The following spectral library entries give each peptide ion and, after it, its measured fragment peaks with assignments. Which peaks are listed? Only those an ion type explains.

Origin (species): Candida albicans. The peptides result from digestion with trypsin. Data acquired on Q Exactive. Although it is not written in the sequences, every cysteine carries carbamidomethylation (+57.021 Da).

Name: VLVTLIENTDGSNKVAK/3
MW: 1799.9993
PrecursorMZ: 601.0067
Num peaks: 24
129.10 41 y1-H2O
130.09 11 y1-NH3
147.11 17 y1
185.16 100 a2
201.12 18 y2-NH3
213.16 88 b2
218.15 19 y2
296.20 48 LVT-H2O internal
314.21 19 LVT internal
328.22 17 TLI internal
357.18 10 IEN internal
572.78 15 y11-H2O^2+
638.34 27 y12^2+
646.39 11 y6
694.87 13 y13^2+
703.41 49 y7
785.92 12 y15-H2O^2+
794.93 13 y15^2+
919.49 25 y9
1033.52 45 y10
1144.56 43 y11-H2O
1162.57 95 y11
1275.65 41 y12
1489.79 51 y14
Est. probability: 99%

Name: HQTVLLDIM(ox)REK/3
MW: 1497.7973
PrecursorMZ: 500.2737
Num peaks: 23
110.07 100 imm(H)
129.10 74 y1-H2O
130.09 23 y1-NH3
147.11 36 y1
249.10 17 b2-NH3
266.13 39 b2
367.17 10 b3
404.22 21 b7^2+
448.23 24 b4-H2O
460.75 8 y7^2+
466.24 53 b4
515.29 43 y4-CH4SO
579.33 60 b5
628.37 22 y5-CH4SO
692.38 48 y5
743.40 69 y6-CH4SO
789.42 13 b7-H2O
790.42 13 b7-NH3
807.41 34 y6
856.48 28 y7-CH4SO
920.48 17 y7
969.57 9 y8-CH4SO
1498.81 48 precursor
Est. probability: 99%

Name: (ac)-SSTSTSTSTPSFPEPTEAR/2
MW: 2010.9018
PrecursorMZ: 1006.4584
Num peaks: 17
246.16 5 y2
300.12 8 b3-H2O
318.13 4 b3
387.15 13 b4-H2O
405.17 4 b4
488.20 18 b5-H2O
573.30 18 y5
575.23 10 b6-H2O
799.39 29 y7
804.38 5 y15^2+
946.45 4 y8
1130.55 100 y10
1231.58 46 y11
1318.63 19 y12
1419.65 7 y13
1506.70 6 y14
1607.74 6 y15
Est. probability: 99%

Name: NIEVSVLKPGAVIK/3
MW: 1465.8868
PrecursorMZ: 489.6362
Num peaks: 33
102.06 8 imm(E)
129.10 52 y1-H2O
130.09 13 y1-NH3
147.11 20 y1
159.11 8 VS-CO internal
187.11 10 VS internal
200.14 74 a2
201.12 27 EV-CO internal
211.11 10 b2-NH3
226.12 8 PGA internal
228.13 11 b2
229.12 7 EV internal
242.19 11 y2-H2O
243.13 5 IE internal
260.20 11 y2
268.17 5 VSV-H2O internal
286.18 2 VSV internal
298.14 13 EVS-H2O internal
316.15 6 EVS internal
325.19 23 PGAV internal
354.21 3 KPGA internal
357.18 4 b3
438.27 11 PGAVI internal
487.32 6 y5
584.38 100 y6
712.47 28 y7
825.55 30 y8
924.63 14 y9
980.57 4 b9
1011.66 62 y10
1110.71 25 y11
1221.76 22 y12-H2O
1239.77 27 y12
Est. probability: 99%